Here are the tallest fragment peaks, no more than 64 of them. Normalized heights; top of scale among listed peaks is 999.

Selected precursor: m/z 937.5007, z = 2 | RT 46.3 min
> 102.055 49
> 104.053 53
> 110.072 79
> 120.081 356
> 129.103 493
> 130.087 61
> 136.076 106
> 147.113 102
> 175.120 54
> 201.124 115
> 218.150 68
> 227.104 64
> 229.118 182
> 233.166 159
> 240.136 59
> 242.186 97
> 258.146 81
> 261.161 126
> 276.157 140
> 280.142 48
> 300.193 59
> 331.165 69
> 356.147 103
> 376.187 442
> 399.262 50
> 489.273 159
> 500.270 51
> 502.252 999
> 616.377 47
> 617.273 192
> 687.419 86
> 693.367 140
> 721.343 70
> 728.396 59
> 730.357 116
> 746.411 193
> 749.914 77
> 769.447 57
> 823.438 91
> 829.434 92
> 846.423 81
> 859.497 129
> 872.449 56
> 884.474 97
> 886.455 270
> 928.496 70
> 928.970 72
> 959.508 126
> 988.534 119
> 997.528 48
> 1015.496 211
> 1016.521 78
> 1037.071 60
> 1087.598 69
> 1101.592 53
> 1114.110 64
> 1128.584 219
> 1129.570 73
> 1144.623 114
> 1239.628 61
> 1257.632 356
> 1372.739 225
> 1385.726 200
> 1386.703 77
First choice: DIFLKELEGVIDPEEK (prob. 99%)
Calculated monoisotopic mass: 1872.9721 Da | Share of listed intensity explained: 78% | Organism: Methanococcus maripaludis | Residues whose order the peaks leave open: D1-I2, P13-E14
Marked peaks: 102.06 imm(E), 120.08 imm(F), 129.10 y1-H2O, 130.09 y1-NH3, 147.11 y1, 201.12 a2, 227.10 internal PE, 229.12 b2, 233.17 internal IF-CO, 242.19 internal LK, 258.15 y2-H2O, 261.16 internal IF, 276.16 y2, 356.15 internal PEE, 376.19 b3, 489.27 b4, 500.27 internal KELE, 502.25 y4, 617.27 y5, 693.37 y12 2+, 728.40 b6-H2O, 730.36 y6, 746.41 b6, 749.91 y13 2+, 823.44 y14 2+, 829.43 y7, 859.50 b7, 886.46 y8, 928.50 parent-H2O 2+, 988.53 b8, 1015.50 y9, 1128.58 y10, 1144.62 b10, 1239.63 y11-H2O, 1257.63 y11, 1372.74 b12, 1385.73 y12

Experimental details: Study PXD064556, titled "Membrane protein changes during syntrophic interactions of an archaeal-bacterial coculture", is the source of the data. Species in the dataset: Nitratidesulfovibrio vulgaris str. Hildenborough and Methanococcus maripaludis S2. Protease: trypsin. The spectra come from Orbitrap Exploris 480, and fragmentation was by HCD.